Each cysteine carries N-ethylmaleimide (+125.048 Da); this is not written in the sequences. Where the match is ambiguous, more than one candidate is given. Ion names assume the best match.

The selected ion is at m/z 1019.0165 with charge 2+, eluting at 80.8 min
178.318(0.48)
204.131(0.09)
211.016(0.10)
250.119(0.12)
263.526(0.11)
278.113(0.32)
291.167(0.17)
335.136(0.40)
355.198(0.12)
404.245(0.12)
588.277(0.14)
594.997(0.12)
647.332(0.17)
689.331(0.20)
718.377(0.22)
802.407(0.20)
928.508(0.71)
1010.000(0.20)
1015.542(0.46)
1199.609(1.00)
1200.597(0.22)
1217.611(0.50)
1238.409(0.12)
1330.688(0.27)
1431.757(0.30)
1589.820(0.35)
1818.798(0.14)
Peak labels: y2 at 204.131, a2 at 250.119, b2 at 278.113, y3 at 291.167, b3 at 335.136, y4 at 404.245, b6-H2O at 588.277, y7 at 647.332, b7-H2O at 689.331, y8 at 718.377, b8-H2O at 802.407, y10 at 928.508, p-H2O^2 at 1010.000, y11 at 1015.542, y12-H2O at 1199.609, y12-NH3 at 1200.597, y12 at 1217.611, y13 at 1330.688, y14 at 1431.757, y16 at 1589.820
First choice: NYGLGTTIW(+15.99)SPLAGGELSGK (90%)
Calculated monoisotopic mass: 2036.0215 Da; Precursor mass error: -1.5 ppm; Explained intensity: 84%; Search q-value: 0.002; Order taken from the database: N1-Y2, G5-T6, P11-L12, G14-E16, G19-K20

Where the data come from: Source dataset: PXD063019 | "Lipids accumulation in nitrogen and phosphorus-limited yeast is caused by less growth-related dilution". The study covers Yarrowia lipolytica and Rhodotorula toruloides. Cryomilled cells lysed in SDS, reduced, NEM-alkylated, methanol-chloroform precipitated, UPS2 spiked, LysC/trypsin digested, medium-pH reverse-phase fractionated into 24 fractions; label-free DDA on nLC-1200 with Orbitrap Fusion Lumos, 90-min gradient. The sample: strain: IFO0880; material: cells; method: label-free data-dependent acquisition, Orbitrap Fusion Lumos. The protein sample was treated with trypsin for digestion. Fragmentation = HCD.